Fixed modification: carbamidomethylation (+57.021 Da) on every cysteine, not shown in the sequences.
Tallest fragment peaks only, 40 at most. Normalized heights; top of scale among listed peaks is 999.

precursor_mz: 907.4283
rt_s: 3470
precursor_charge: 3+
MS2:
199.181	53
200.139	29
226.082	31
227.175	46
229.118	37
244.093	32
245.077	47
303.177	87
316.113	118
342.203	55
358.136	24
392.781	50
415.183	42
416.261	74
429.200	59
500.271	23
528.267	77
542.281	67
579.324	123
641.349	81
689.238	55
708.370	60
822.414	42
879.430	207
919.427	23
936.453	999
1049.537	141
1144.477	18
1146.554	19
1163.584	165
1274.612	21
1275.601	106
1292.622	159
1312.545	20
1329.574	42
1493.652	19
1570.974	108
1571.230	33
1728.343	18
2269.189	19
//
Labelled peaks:
- 199.181: a2
- 226.082: internal EN-H2O
- 227.175: b2
- 229.118: internal LD
- 244.093: internal EN
- 245.077: internal DE
- 303.177: y2
- 316.113: internal DEA
- 342.203: b3
- 358.136: internal QND
- 415.183: internal DEAV
- 416.261: y3
- 429.200: internal LDEA
- 542.281: b5
- 579.324: y4
- 641.349: b6
- 708.370: y5
- 822.414: y6
- 879.430: y7
- 919.427: y8-NH3
- 936.453: y8
- 1049.537: y9
- 1146.554: y10-NH3
- 1163.584: y10
- 1274.612: y11-H2O
- 1275.601: y11-NH3
- 1292.622: y11
- 1312.545: b12-NH3
- 1329.574: b12
Call: LLDEAVSDEQNDVENLGGNEYIQR
Certainty: 99%
Close rivals: none close
Mods: none; Formula: C113H178N32O46; Precursor error: +2.1 ppm; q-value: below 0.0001; Organism: Schistosoma mansoni; Neutral mass: 2719.263 Da; Residues whose order the peaks leave open: E4-A5, S7-D12, Q23-R24

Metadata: Taxonomy: Schistosoma mansoni. Recorded for this sample: material: esophageal fragment; time: adult, 45 days after mouse infection. The protease here was trypsin.